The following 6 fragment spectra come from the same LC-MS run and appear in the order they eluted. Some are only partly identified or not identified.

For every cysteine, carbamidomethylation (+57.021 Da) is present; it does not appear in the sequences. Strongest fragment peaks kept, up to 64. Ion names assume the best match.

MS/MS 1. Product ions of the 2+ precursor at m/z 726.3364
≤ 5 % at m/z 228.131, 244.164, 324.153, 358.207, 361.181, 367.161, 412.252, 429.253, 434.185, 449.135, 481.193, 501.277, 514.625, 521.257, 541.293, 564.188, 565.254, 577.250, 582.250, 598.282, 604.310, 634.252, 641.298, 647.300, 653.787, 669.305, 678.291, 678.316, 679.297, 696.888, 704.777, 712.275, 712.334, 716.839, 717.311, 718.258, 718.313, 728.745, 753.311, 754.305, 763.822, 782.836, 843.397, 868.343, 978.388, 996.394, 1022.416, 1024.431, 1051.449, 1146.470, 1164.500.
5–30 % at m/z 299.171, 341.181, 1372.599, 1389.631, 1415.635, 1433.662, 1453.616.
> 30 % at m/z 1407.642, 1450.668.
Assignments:
228.13 b2
244.16 y2
299.17 b3
341.18 y3-NH3
358.21 y3
412.25 b4
429.25 y4
541.29 b5
577.25 y11++
669.31 y13++
753.31 y7
1022.42 y10-H2O
Assignment: NIAIEGTNDAANPK plus an aluminium ion in place of three protons (+23.958 Da), site not determined
Confidence in the match: 40%

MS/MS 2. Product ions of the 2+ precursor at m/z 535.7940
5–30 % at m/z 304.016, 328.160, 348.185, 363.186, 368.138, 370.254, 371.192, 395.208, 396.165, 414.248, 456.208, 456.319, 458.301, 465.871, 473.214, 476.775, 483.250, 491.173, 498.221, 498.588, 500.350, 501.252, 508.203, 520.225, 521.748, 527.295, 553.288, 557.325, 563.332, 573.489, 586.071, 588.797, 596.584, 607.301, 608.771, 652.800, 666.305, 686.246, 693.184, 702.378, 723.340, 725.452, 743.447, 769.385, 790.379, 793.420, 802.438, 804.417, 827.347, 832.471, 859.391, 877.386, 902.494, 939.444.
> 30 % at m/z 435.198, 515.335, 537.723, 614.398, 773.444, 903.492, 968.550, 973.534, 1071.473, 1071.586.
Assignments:
500.35 y4
666.31 b7-H2O
773.44 y7
902.49 y8
973.53 y9
Assignment: PAEGSELVIR
Confidence in the match: 70%

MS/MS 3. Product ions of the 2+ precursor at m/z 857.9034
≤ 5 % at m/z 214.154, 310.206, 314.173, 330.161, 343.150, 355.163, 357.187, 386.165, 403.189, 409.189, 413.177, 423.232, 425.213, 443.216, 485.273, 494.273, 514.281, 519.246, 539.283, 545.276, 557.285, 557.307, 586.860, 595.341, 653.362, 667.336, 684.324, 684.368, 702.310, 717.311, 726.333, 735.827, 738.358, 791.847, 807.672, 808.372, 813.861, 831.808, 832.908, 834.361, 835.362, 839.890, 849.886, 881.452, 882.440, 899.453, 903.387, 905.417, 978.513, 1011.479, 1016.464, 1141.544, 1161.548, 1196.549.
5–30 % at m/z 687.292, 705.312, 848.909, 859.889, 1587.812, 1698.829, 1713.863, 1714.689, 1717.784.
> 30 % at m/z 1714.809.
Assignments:
423.23 y3
494.27 y4
519.25 b5
705.31 b7
726.33 y15-NH3++
808.37 y16++
834.36 b8
835.36 b8 13C
848.91 prec-H2O++
881.45 y9
903.39 b9-H2O
1196.55 y12
Assignment: VFGNTGEESGSGVAFTR
Confidence in the match: 65%

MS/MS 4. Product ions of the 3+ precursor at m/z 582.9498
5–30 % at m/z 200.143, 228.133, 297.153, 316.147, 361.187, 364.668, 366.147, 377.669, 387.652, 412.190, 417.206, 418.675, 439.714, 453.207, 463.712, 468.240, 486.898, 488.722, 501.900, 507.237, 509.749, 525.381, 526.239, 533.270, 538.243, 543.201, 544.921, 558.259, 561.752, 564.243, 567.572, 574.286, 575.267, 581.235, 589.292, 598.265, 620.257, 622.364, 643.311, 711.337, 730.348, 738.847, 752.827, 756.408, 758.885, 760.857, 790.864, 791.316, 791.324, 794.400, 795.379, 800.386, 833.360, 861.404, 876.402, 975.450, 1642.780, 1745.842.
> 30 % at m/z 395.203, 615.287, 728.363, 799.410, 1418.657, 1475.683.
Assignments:
200.14 a2
228.13 b2
297.15 internal-PQA
395.20 y3
507.24 y14+++
526.24 y9++
558.26 y4
561.75 y10++
598.27 y5-NH3
615.29 y5
620.26 internal-PQAAD(al)I
711.34 y6-NH3
728.36 y6
799.41 y7
1418.66 y13
Assignment: NITPQAADIALGYYGR + an aluminium ion in place of three protons (+23.958 Da) (site open)
Confidence in the match: 90%

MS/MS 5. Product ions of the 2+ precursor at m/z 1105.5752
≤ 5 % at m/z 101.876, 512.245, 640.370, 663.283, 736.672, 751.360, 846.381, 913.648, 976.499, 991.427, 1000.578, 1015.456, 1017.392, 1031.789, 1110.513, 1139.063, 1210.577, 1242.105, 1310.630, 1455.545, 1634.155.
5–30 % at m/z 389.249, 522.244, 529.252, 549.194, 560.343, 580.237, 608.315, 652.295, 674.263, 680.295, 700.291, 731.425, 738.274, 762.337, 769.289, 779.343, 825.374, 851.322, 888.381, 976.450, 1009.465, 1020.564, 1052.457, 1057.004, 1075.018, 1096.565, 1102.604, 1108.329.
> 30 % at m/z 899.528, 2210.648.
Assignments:
389.25 y3
549.19 b6-H2O
652.30 a7
680.30 b7
751.36 a8
779.34 b8
899.53 y9
991.43 b10-H2O
1000.58 y10
1009.47 b10
1096.57 prec-NH3++
1310.63 b13
Assignment: SYSGDGLVETVTTPAGATLITR as its M+1 isotope
Confidence in the match: 70%

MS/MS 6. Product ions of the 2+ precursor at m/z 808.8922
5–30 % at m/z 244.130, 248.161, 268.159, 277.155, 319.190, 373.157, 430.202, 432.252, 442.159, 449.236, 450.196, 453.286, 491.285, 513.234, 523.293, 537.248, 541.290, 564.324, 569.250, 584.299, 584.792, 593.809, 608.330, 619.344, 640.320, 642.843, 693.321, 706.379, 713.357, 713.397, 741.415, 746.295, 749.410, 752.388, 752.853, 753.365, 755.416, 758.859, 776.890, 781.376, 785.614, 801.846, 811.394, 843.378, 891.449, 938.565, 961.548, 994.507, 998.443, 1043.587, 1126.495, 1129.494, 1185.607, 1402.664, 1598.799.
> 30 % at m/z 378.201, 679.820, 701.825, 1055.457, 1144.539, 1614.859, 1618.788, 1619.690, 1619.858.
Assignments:
378.20 b3
491.29 b4
619.34 b6
701.83 y12++
998.44 y8
1055.46 y9
1126.50 y10
Assignment: TIYLAGGCFW(ox)GVEK
Confidence in the match: 70%

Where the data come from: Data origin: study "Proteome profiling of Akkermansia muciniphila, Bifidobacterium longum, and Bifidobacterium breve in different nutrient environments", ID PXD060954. Sample organism: Akkermansia muciniphila ATCC BAA-835. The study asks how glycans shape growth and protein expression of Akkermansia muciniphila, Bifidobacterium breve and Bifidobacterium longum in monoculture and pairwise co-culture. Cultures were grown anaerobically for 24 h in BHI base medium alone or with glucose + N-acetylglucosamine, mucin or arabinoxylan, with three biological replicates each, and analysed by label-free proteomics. The proteins underwent trypsin digestion. The peptides were measured on timsTOF Pro.